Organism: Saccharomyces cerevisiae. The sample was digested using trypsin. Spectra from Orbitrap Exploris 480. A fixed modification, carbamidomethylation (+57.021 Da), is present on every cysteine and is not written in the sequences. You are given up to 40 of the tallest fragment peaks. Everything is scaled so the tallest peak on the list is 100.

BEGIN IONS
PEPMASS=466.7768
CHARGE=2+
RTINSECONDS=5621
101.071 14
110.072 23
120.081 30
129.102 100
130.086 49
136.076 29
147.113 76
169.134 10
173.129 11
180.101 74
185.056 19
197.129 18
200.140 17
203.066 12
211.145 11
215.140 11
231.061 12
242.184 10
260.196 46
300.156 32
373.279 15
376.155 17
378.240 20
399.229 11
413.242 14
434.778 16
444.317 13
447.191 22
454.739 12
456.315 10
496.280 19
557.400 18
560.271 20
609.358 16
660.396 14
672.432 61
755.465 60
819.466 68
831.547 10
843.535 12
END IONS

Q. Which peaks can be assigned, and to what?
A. 129.10 (y1-18) | 130.09 (y1-17) | 147.11 (y1) | 197.13 (b2-64) | 242.18 (y2-18) | 260.20 (y2) | 300.16 (int DLA) | 373.28 (y3) | 376.16 (b3) | 413.24 (int DLAL) | 434.78 (prec-64^2) | 444.32 (y4) | 447.19 (int M(ox)DLA) | 557.40 (y5) | 560.27 (b5) | 609.36 (b6-64) | 672.43 (y6) | 755.47 (y7-64) | 819.47 (y7)

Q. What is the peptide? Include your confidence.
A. IM(ox)DLALLK - 99%

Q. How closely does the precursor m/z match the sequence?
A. Calculated m/z 466.7779 implies an error of -2.3 ppm.